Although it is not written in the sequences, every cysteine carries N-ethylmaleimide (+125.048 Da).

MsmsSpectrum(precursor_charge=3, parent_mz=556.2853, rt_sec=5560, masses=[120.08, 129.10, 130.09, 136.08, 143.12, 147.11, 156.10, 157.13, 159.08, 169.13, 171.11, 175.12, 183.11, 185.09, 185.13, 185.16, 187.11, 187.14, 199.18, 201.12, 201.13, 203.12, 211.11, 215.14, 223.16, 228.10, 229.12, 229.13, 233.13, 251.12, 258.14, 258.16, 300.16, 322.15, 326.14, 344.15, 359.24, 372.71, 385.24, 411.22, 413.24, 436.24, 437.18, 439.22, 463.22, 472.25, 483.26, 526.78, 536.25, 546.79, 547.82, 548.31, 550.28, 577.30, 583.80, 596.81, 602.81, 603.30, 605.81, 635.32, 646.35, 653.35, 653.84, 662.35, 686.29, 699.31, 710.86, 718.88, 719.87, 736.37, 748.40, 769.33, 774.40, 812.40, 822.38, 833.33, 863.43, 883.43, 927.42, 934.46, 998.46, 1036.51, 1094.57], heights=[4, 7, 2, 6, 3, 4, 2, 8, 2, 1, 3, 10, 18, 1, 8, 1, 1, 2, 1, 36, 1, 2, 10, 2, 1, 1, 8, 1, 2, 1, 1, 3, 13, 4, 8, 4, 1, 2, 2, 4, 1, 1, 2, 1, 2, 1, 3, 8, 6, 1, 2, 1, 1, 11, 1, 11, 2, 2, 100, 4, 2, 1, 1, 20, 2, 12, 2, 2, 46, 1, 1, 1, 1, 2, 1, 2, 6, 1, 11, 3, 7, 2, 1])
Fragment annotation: {"y1": 175.12, "y5": 646.35, "y7²⁺": 483.26, "y8²⁺": 526.78, "y9²⁺": 577.30, "y10²⁺": 605.81, "y11²⁺": 662.35, "y12²⁺": 719.87, "b2": 229.12, "b3": 344.15, "y10-H2O²⁺": 596.81, "y11-H2O²⁺": 653.35, "y11-NH3²⁺": 653.84, "y12-H2O²⁺": 710.86, "b2-H2O": 211.11, "b3-H2O": 326.14, "b4-H2O": 439.22, "a2": 201.12, "precursor-H2O³⁺": 550.28, "int(IG-CO)": 143.12, "int(GT)": 159.08, "int(IG)": 171.11, "int(TI-CO)": 187.14, "int(TI)": 215.14, "imm Y": 136.08}
Best hit: EVDIGTSYRQETIR
Probability correct: 99%
PTMs: none; Chemical formula: C70H115N21O26; Matched intensity: 62%; Backbone bonds with an ion: 8 of 13; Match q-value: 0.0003; Source protein: Crossveinless d (cv-d, Q9VF24); Residues: 358-371

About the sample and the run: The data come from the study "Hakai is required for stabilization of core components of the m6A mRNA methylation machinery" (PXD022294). Sample source (organism): Drosophila melanogaster. The peptides result from digestion with trypsin. Fragmentation by HCD; spectra measured on Q Exactive Plus.